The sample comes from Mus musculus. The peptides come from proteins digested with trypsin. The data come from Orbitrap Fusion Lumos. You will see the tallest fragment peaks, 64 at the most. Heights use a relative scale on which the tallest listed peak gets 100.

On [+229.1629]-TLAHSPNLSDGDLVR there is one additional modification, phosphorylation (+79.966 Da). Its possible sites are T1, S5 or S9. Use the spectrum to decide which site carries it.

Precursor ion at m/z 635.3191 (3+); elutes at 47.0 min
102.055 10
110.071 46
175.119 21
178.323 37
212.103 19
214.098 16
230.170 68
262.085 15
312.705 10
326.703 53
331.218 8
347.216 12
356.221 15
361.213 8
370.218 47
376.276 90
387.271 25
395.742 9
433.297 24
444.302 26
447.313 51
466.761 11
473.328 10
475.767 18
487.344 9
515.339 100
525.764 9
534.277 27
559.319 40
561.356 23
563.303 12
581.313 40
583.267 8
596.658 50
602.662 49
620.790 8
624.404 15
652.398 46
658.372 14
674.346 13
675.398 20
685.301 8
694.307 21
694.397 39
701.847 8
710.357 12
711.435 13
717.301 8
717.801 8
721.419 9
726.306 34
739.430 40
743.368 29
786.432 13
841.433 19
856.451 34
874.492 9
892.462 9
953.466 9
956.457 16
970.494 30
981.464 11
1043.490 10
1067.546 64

The site that agrees with b5²⁺ at 370.218, b7²⁺ at 475.767 and b5 at 739.430 is S9 and not S5. Judged by b4²⁺ at 326.703, b5²⁺ at 370.218 and b3 at 515.339, the fit is to S9 and not to T1. S9 bears the modification, and the peptide is [+229.1629]-TLAHSPNLS[+79.9663]DGDLVR.

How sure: secure, 99%
Annotated peaks: 110.071: H immonium, 175.119: y1, 212.103: internal PN, 230.170: tag ion, 326.703: b4²⁺, 331.218: b1, 361.213: b5-H2O²⁺, 370.218: b5²⁺, 387.271: y3, 444.302: b2, 466.761: b7-H2O²⁺, 475.767: b7²⁺, 487.344: a3, 515.339: b3, 534.277: y10-H3PO4²⁺, 559.319: y5, 583.267: y10²⁺, 602.662: parent-H3PO4³⁺, 624.404: a4, 652.398: b4, 674.346: y6, 710.357: b12-H3PO4²⁺, 711.435: a5, 721.419: b5-H2O, 739.430: b5, 743.368: y7-H3PO4, 856.451: y8-H3PO4, 970.494: y9-H3PO4, 1067.546: y10-H3PO4